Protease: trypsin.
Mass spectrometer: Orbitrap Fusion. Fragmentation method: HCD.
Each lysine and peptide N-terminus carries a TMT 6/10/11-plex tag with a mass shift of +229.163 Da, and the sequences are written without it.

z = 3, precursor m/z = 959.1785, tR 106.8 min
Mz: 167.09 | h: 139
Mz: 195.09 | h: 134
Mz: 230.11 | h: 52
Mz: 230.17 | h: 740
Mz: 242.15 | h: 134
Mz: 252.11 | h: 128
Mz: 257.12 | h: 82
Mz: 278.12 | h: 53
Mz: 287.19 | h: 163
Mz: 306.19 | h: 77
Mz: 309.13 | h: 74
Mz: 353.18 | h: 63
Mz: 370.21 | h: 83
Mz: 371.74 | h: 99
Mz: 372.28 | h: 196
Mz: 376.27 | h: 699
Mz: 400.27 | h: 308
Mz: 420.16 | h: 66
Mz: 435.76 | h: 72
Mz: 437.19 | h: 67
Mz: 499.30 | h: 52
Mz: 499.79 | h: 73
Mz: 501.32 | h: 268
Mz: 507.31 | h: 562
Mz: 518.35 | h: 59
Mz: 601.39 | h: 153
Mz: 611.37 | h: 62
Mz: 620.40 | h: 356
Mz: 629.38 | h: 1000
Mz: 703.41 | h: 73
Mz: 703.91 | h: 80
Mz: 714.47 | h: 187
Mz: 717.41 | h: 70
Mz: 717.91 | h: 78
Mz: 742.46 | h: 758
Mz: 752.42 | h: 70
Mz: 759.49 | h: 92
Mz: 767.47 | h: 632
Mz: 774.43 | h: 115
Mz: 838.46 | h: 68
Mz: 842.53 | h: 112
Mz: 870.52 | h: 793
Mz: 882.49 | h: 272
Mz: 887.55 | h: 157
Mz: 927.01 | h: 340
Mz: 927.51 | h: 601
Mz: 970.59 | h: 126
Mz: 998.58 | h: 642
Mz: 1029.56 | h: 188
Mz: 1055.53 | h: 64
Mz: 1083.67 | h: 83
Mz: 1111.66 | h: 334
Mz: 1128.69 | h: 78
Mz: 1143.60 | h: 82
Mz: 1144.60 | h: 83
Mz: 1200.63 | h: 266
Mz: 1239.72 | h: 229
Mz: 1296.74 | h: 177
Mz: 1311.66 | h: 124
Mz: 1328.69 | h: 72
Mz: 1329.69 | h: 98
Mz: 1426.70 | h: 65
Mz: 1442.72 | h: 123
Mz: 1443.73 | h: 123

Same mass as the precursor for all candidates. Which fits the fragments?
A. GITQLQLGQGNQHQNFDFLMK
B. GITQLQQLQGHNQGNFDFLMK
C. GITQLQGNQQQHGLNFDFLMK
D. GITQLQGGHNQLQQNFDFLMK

Choose B, GITQLQQLQGHNQGNFDFLMK. Matched b and y ions per candidate: 13 for A, 23 for B, 13 for C and 13 for D.

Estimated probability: 0.99
Peak assignments:
int. GH-CO	167.09
int. GH	195.09
int. TQ	230.11
intact tag	230.17
int. QL	242.15
int. HN	252.11
int. QQ	257.12
b1	287.19
int. GHN	309.13
int. QLQ	370.21
a2	372.28
y1	376.27
b2	400.27
int. QGHN	437.19
b3	501.32
y2	507.31
a4	601.39
b4-H2O	611.37
y3	620.40
b4	629.38
a5	714.47
b11(2+)	717.41
b11(2+)+i	717.91
b5	742.46
y4	767.47
b12(2+)	774.43
b13(2+)	838.46
a6	842.53
b6	870.52
y5	882.49
a7	970.59
b7	998.58
y6	1029.56
a8	1083.67
b8	1111.66
y7	1143.60
y7+i	1144.60
y8	1200.63
b9	1239.72
b10	1296.74
y9-NH3	1311.66
y9	1328.69
y9+i	1329.69
y10	1442.72
y10+i	1443.73